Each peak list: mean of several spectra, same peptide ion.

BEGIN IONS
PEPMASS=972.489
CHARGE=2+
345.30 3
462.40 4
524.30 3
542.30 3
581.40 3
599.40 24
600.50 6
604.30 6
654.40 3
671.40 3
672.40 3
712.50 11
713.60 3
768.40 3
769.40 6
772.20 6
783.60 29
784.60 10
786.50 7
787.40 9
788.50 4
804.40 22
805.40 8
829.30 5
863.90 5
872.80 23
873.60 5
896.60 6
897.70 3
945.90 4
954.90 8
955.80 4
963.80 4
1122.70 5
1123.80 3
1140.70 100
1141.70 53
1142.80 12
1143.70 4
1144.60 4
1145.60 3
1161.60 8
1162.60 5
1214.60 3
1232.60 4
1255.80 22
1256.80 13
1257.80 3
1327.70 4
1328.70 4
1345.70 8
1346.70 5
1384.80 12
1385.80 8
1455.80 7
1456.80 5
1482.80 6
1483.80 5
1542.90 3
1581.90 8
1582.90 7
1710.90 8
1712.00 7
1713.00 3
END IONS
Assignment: SISNSAEDPFIAIHVESK
Estimated confidence: almost certain, 99%
Chemical formula: C85H134N22O30 | Monoisotopic mass: 1942.9636 Da | Matched intensity: 86% | Backbone bonds with an ion: 13 of 17 | Stretches of unproven order: S1-I2, S3-N4, P9-F10, S17-K18
What each peak is: 345.30 -> y3-H2O, 462.40 -> y4, 542.30 -> b6-H2O, 581.40 -> y5-H2O, 599.40 -> y5, 600.50 -> y5 isotope, 671.40 -> b7-H2O, 672.40 -> b7-NH3, 712.50 -> y6, 713.60 -> y6 isotope, 783.60 -> y7, 784.60 -> y7 isotope, 786.50 -> b8-H2O, 787.40 -> b8-NH3, 788.50 -> b8-NH3 isotope, 804.40 -> b8, 805.40 -> b8 isotope, 872.80 -> y16++, 896.60 -> y8, 897.70 -> y8 isotope, 1122.70 -> y10-H2O, 1123.80 -> y10-H2O isotope, 1140.70 -> y10, 1141.70 -> y10 isotope, 1144.60 -> b11-NH3, 1145.60 -> b11-NH3 isotope, 1161.60 -> b11, 1162.60 -> b11 isotope, 1214.60 -> b12-H2O, 1232.60 -> b12, 1255.80 -> y11, 1256.80 -> y11 isotope, 1327.70 -> b13-H2O, 1328.70 -> b13-NH3, 1345.70 -> b13, 1346.70 -> b13 isotope, 1384.80 -> y12, 1385.80 -> y12 isotope, 1455.80 -> y13, 1456.80 -> y13 isotope, 1482.80 -> b14, 1483.80 -> b14 isotope, 1542.90 -> y14, 1581.90 -> b15, 1582.90 -> b15 isotope, 1710.90 -> b16, 1712.00 -> b16 isotope

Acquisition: The sample under study is from Rattus norvegicus. Tandem mass spectra were obtained by CID. Fragment tolerance: 0.5 m/z.